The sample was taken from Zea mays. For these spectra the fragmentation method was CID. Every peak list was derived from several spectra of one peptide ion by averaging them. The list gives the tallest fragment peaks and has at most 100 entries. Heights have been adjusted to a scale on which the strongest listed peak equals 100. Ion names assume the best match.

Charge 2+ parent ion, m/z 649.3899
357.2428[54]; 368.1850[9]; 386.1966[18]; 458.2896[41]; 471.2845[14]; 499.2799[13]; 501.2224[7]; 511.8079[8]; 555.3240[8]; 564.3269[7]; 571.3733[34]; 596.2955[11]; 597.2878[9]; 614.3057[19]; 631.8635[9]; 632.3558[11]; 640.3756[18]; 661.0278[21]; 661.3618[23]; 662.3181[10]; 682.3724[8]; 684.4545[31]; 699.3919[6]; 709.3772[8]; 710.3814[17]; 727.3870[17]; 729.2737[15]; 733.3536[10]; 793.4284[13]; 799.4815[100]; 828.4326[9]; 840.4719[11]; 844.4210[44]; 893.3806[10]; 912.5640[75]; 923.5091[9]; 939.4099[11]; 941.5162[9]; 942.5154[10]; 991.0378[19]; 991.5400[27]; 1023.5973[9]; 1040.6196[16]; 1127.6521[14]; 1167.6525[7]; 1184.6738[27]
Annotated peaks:
| m/z | ion |
|---|---|
| 799.4815 | y7 |
| 912.5640 | y8 |
| 357.2428 | y3 |
| 458.2896 | y4 |
| 571.3733 | y5 |
| 684.4545 | y6 |
| 1184.6738 | y11 |
| 614.3057 | b6 |
| 640.3756 | parent-H2O++ |
| 386.1966 | b4 |
| 727.3870 | b7 |
| 1040.6196 | y9 |
| 1127.6521 | y10 |
| 471.2845 | a5 |
| 499.2799 | b5 |
| 596.2955 | b6-H2O |
| 840.4719 | b8 |
| 942.5154 | b9 M+1 |
| 1023.5973 | y9-NH3 |
| 368.1850 | b4-H2O |
| 941.5162 | b9 |
| 923.5091 | b9-H2O |
| 555.3240 | y10-H2O++ |
| 709.3772 | b7-H2O |
| 511.8079 | y9-H2O++ |
| 564.3269 | y10++ |
| 1167.6525 | y11-NH3 |
| 699.3919 | a7 |
Candidate: LGSQLDILTPIK (0.99)
Mods: none
Molecular formula: C59H104N14O18
Intensity explained: 69%
Bonds covered: 9 of 11